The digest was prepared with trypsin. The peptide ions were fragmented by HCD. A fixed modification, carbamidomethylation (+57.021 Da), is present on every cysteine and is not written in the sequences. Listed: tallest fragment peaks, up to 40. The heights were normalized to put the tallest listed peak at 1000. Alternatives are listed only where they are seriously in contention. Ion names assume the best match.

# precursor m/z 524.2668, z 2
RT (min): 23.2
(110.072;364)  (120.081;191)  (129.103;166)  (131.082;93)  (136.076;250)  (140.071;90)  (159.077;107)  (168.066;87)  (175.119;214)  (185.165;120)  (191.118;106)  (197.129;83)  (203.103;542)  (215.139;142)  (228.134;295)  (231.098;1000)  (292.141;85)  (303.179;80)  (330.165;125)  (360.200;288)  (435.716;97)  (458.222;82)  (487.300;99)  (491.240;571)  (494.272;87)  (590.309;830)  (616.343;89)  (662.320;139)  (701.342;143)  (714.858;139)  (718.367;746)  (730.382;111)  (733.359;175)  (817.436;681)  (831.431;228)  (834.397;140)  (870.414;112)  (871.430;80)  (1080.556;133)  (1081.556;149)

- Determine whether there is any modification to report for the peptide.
  None.

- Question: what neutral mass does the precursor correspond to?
  Mass (neutral) 1046.519 Da, computed as (m/z − 1.00728) × 2.

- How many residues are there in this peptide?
  It contains 10 residues.

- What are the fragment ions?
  [(175.12, "y1"), (203.10, "a2"), (228.13, "int VQ"), (231.10, "b2"), (303.18, "y3"), (330.17, "b3"), (360.20, "y4"), (458.22, "b4"), (491.24, "y5"), (590.31, "y6"), (701.34, "y7-NH3"), (718.37, "y7"), (817.44, "y8")]

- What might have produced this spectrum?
  TEVQVMGGAR
Confidence: high, 99%

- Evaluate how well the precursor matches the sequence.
  The theoretical m/z is 524.2662, which gives an error of +1.1 ppm.